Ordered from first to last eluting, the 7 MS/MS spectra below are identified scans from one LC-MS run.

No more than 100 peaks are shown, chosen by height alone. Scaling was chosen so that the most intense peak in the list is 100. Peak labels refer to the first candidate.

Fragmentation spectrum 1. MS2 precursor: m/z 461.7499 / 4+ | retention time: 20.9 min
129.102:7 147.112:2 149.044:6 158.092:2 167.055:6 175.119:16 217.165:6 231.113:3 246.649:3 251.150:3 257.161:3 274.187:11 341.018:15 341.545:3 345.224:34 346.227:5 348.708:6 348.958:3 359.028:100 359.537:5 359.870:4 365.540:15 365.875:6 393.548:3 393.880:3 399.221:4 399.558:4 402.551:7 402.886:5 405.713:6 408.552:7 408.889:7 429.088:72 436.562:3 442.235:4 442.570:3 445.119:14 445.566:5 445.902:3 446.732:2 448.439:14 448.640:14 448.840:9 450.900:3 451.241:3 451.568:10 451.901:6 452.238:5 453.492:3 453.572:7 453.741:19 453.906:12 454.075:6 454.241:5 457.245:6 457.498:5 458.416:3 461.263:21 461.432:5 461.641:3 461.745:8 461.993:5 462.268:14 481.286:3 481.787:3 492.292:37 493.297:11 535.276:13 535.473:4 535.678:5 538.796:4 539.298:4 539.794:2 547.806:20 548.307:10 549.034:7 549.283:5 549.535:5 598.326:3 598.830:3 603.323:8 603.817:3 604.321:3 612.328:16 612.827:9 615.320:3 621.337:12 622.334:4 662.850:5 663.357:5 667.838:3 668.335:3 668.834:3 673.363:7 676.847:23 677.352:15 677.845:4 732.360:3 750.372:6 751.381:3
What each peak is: 158.09: y1-NH3, 175.12: y1, 246.65: y4++, 257.16: y2-NH3, 274.19: y2, 345.22: y3, 346.23: y3 isotope, 365.54: b9+++, 365.88: b9+++ isotope, 408.55: b10+++, 408.89: b10+++ isotope, 451.57: b11+++, 451.90: b11+++ isotope, 452.24: b11+++ 2nd isotope, 457.25: p-H2O++++, 457.50: p-H2O++++ isotope, 481.29: b8-H2O++, 481.79: b8-H2O++ isotope, 492.29: y4, 493.30: y4 isotope, 538.80: b9-H2O++, 539.30: b9-H2O++ isotope, 547.81: b9++, 548.31: b9++ isotope, 603.32: y5-H2O, 604.32: y5-H2O isotope, 612.33: b10++, 612.83: b10++ isotope, 621.34: y5, 667.84: b11-H2O++, 668.34: b11-H2O++ isotope, 668.83: b11-H2O++ 2nd isotope, 676.85: b11++, 677.35: b11++ isotope, 732.36: y6-H2O, 750.37: y6, 751.38: y6 isotope
Assignment: RKPERKPSDEEFAVR [firm, 99%]
Mass error: +0.2 ppm | Source protein: Rho guanine nucleotide exchange factor 7 (Arhgef7, Q9ES28)

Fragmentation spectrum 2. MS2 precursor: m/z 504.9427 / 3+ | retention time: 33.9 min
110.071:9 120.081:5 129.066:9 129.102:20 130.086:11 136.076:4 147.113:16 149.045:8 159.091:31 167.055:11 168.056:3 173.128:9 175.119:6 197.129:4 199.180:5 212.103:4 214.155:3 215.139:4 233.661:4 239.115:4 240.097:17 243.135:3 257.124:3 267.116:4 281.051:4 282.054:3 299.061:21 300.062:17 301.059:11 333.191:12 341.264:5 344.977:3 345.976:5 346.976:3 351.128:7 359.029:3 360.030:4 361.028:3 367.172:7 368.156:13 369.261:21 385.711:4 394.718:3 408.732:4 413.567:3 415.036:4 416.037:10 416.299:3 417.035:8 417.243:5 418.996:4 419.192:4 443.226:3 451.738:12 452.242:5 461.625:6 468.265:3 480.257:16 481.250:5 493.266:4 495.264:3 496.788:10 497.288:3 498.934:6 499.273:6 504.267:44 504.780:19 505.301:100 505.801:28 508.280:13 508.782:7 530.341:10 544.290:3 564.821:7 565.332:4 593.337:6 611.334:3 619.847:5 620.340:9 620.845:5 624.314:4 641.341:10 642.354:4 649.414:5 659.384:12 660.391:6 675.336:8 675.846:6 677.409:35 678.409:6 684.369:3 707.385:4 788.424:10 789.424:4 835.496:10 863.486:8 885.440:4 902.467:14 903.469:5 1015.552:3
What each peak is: 129.10: y1-H2O, 130.09: y1-NH3, 147.11: y1, 239.12: b2-H2O, 240.10: b2-NH3, 257.12: b2, 367.17: b3-H2O, 368.16: b3-NH3, 385.71: y6-H2O++, 394.72: y6++, 416.30: y3, 443.23: y7-NH3++, 451.74: y7++, 452.24: y7++ isotope, 480.26: b4-H2O, 498.93: p-H2O+++, 499.27: p-H2O+++ isotope, 508.28: y8++, 508.78: y8++ isotope, 530.34: y4, 564.82: y9++, 593.34: b5-H2O, 619.85: y10-H2O++, 620.34: y10-NH3++, 620.85: y10-NH3++ isotope, 642.35: y5-NH3, 659.38: y5, 660.39: y5 isotope, 684.37: y11-NH3++, 707.39: b6-H2O, 788.42: y6, 789.42: y6 isotope, 885.44: y7-NH3, 902.47: y7, 903.47: y7 isotope, 1015.55: y8
Assignment: QQQLLNEENLRK [firm, 99%]
Mass error: +0.4 ppm | Source protein: ATPase family AAA domain-containing protein 3A (Atad3a, Q925I1)
Likely interfering peptide: RVLPPNWK (2+, m/z 505.30): 333.19: y2, 369.26: b3, 544.29: y4, 641.34: y5, 677.41: b6, 863.49: b7

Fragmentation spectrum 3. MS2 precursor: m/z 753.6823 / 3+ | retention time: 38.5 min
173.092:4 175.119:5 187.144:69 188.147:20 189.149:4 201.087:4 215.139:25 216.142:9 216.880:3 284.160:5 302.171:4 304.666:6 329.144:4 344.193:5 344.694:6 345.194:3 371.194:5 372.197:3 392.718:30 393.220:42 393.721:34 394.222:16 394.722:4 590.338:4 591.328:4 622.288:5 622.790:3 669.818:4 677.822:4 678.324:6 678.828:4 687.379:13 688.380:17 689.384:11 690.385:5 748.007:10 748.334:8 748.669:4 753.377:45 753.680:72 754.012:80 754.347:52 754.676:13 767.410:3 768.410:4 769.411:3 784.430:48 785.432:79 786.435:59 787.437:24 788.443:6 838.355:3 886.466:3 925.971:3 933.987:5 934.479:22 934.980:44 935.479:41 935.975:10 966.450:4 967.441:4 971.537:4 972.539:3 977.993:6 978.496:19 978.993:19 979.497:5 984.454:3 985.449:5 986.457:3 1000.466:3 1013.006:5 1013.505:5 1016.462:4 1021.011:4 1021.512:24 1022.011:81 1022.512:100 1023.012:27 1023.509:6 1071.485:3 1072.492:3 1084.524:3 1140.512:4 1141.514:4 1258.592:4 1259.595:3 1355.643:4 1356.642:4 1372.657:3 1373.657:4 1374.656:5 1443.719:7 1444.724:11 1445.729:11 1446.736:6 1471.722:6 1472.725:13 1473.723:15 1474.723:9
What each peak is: 175.12: y1, 304.67: y4++, 622.29: y9++, 622.79: y9++ isotope, 748.01: p-NH3+++, 753.68: p+++, 754.01: p+++ isotope, 754.35: p+++ 2nd isotope, 754.68: p+++ 3rd isotope, 1016.46: b10
Assignment: RSEGVVSGEDYEEVDRYNR [good, 90%]
Mass error: +2.3 ppm | Source protein: E3 ubiquitin-protein ligase ZNF598 (Znf598, Q80YR4)

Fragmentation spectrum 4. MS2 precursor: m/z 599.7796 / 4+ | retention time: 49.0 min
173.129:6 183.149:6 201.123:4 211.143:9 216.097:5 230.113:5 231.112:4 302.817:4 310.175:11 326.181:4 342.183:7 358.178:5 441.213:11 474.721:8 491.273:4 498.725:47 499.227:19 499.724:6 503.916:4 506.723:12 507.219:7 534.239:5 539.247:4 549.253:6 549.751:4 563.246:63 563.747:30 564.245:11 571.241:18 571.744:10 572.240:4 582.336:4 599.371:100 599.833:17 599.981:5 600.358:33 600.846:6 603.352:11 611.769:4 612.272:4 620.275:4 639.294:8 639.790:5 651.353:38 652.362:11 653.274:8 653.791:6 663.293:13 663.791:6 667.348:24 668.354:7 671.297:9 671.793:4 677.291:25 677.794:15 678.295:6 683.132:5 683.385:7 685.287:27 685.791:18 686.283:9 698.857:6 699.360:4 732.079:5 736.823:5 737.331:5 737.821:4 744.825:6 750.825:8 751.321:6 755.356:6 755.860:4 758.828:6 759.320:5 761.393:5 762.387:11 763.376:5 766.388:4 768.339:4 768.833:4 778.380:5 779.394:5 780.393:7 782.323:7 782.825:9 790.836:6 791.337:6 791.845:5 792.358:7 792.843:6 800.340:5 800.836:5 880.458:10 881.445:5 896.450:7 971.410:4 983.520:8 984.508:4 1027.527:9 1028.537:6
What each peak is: 310.18: y2, 326.18: y5++, 342.18: PLM internal, 441.21: y3, 498.73: b8++, 499.23: b8++ isotope, 499.72: b8++ 2nd isotope, 563.25: b9++, 563.75: b9++ isotope, 564.25: b9++ 2nd isotope, 611.77: b10++, 612.27: b10++ isotope, 651.35: y5, 652.36: y5 isotope, 685.29: b11++, 685.79: b11++ isotope, 758.83: b12++, 762.39: y6-NH3, 800.34: b13-H2O++, 800.84: b13-H2O++ isotope, 880.46: y7, 1027.53: y8, 1028.54: y8 isotope
Assignment: RRGHNEMDEPM[+15.9949]FTQPLMYK [good, 90%]; alternatively RRGHNEM[+15.9949]DEPMFTQPLMYK [speculative, 5%]
Mass error: +0.9 ppm | Source protein: 2-oxoglutarate dehydrogenase-like, mitochondrial (Ogdhl, E9Q7L0)

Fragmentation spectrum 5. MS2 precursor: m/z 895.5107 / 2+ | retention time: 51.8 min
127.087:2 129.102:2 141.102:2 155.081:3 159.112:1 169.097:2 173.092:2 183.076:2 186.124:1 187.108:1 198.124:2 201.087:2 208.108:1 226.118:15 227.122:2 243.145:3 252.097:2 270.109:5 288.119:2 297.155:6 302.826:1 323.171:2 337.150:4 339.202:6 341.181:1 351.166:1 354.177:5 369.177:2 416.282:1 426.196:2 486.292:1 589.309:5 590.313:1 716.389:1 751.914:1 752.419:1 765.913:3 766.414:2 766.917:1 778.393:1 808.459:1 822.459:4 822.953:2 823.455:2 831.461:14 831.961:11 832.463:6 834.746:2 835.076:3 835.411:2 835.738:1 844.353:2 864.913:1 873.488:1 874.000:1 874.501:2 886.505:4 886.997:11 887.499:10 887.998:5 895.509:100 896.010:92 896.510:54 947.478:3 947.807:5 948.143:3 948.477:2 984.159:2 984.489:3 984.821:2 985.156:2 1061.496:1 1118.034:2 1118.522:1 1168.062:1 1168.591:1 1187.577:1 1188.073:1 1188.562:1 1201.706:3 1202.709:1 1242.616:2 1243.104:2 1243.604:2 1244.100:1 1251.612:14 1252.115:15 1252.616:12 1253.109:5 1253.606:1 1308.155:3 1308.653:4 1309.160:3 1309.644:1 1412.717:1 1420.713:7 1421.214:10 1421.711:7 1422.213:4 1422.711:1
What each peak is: 129.10: y1-H2O, 416.28: y4, 589.31: b5, 590.31: b5 isotope, 716.39: b13++, 765.91: b14++, 766.41: b14++ isotope, 766.92: b14++ 2nd isotope, 822.46: b15++, 886.51: p-H2O++, 887.00: p-NH3++, 887.50: p-NH3++ isotope, 888.00: p-NH3++ 2nd isotope, 895.51: p++, 896.01: p++ isotope, 896.51: p++ 2nd isotope, 1187.58: b10-NH3, 1201.71: y11, 1202.71: y11 isotope
Assignment: FAVRDMRQTVAVGVIK [good, 90%]
Mass error: +2.0 ppm

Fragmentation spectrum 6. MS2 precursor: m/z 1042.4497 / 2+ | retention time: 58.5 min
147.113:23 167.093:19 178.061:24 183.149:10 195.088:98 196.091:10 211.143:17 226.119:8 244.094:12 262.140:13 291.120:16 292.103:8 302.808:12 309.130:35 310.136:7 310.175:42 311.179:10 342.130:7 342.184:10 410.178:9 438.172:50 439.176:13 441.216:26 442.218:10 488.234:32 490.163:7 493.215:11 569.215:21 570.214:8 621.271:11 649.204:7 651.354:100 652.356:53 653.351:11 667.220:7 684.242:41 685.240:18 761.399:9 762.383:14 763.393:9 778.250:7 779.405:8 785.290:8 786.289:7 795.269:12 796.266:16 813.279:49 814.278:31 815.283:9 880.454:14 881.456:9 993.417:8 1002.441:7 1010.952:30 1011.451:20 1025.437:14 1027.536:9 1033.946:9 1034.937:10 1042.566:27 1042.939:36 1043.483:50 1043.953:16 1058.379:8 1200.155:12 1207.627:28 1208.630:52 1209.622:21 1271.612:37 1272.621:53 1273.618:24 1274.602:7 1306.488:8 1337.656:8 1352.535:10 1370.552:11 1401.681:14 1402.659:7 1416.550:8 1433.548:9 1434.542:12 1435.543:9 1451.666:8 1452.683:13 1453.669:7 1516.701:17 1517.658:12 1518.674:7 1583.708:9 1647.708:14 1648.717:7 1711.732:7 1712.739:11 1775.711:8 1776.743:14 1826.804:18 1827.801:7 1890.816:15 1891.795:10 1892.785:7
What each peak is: 147.11: y1, 167.09: a2, 183.15: PL-CO internal, 195.09: b2, 196.09: b2 isotope, 211.14: PL internal, 226.12: QP internal, 244.09: NE internal, 291.12: b3-H2O, 292.10: b3-NH3, 309.13: b3, 310.14: b3 isotope, 310.18: y2, 311.18: y2 isotope, 342.13: DEP internal, 342.18: PLM internal, 410.18: a4, 438.17: b4, 439.18: b4 isotope, 441.22: y3, 442.22: y3 isotope, 490.16: NEMD internal, 493.22: PM[+15.9949]FT internal, 569.22: b5, 570.21: b5 isotope, 621.27: PM[+15.9949]FTQ internal, 651.35: y5, 652.36: y5 isotope, 667.22: b6-NH3, 684.24: b6, 685.24: b6 isotope, 762.38: y6-NH3, 763.39: y6-NH3 isotope, 779.41: y6, 785.29: a7, 786.29: a7 isotope, 795.27: b7-H2O, 796.27: b7-NH3, 813.28: b7, 814.28: b7 isotope, 815.28: b7 2nd isotope, 880.45: y7, 881.46: y7 isotope, 1027.54: y8, 1033.95: p-NH3++, 1271.61: y10, 1272.62: y10 isotope, 1273.62: y10 2nd isotope, 1433.55: b12, 1434.54: b12 isotope, 1435.54: b12 2nd isotope
Assignment: GHNEMDEPM[+15.9949]FTQPLMYK [firm, 99%]
Mass error: -0.0 ppm

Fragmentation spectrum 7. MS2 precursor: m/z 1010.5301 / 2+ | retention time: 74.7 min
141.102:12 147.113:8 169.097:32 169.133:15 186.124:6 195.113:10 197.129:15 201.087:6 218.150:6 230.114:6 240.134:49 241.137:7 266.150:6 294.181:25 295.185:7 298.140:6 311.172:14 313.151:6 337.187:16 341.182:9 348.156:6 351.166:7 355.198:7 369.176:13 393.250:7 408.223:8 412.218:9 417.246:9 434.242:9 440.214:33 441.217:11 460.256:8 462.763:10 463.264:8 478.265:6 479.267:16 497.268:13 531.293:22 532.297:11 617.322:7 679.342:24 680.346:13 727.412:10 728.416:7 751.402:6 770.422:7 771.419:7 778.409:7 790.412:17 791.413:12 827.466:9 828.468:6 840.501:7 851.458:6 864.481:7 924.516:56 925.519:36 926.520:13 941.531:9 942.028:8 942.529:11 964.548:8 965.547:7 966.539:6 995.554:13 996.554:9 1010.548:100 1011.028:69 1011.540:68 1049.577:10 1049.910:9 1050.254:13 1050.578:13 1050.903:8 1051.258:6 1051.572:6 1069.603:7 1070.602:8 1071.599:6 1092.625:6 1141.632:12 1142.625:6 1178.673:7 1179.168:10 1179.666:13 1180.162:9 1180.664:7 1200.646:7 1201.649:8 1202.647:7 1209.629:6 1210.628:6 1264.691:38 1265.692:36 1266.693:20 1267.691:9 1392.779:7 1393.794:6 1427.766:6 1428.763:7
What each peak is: 147.11: y1, 348.16: b3, 1141.63: y11
Assignment: FAEAFEAIPRALAENSGVK [good, 90%]
Mass error: +1.5 ppm

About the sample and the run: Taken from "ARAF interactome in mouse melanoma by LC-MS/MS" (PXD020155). This sample is of Mus musculus origin. The study asks which proteins bind ARAF in NRAS-mutated mouse melanoma cells. Endogenous ARAF was immunoprecipitated from ARAF-only cells (BRAF and CRAF double knockout, 5 replicates) and from control cells with shRNA knockdown of ARAF (4 replicates). The immune complexes were compared by label-free quantitative LC-MS/MS. Enzyme used for proteolysis: trypsin. The spectra come from Q Exactive HF-X, and fragmentation was by HCD.